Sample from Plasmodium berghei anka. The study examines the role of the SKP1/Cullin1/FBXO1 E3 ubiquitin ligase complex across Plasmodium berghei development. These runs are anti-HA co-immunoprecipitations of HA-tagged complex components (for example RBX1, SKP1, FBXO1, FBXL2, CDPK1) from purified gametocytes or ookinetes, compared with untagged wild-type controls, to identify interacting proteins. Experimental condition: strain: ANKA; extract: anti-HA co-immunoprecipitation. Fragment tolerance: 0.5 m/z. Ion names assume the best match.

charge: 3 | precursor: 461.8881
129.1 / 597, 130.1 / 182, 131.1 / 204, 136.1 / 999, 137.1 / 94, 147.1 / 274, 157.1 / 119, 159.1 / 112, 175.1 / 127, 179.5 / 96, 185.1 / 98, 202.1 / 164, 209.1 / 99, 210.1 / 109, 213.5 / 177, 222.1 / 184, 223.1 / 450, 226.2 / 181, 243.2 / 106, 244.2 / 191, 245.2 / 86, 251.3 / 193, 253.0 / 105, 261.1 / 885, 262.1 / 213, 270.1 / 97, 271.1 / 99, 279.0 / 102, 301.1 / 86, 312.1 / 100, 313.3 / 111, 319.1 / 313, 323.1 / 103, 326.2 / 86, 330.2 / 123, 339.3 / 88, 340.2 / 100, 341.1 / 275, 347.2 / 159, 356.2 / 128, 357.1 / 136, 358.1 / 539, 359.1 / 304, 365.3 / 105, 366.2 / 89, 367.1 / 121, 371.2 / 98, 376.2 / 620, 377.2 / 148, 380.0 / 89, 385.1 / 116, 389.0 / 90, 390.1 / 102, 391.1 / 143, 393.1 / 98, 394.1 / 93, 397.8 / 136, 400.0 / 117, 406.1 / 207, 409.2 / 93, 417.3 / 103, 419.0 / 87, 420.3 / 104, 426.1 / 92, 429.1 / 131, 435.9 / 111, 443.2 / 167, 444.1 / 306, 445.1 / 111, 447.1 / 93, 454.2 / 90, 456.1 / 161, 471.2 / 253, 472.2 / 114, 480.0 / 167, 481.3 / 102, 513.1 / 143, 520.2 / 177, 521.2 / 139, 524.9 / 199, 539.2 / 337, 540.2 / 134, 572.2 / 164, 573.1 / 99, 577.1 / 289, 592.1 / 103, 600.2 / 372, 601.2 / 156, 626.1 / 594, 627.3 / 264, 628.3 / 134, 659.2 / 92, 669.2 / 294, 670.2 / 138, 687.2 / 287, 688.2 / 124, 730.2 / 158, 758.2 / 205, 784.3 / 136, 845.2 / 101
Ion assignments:
136.1 imm. Y
147.1 y1
261.1 y2
330.2 a3
358.1 b3
376.2 y3
377.2 y3 isotope
454.2 b4-NH3
471.2 b4
539.2 y4
540.2 y4 isotope
600.2 b5
601.2 b5 isotope
626.1 y5
627.3 y5 isotope
687.2 b6
688.2 b6 isotope
758.2 b7
784.3 y7
Putative IDs:
* SNRIESASYN[+0.9840]NK 80%
* SNRIESASYNN[+0.9840]K 15%
The fragments leave the site open.
Observed mass: 1382.642 Da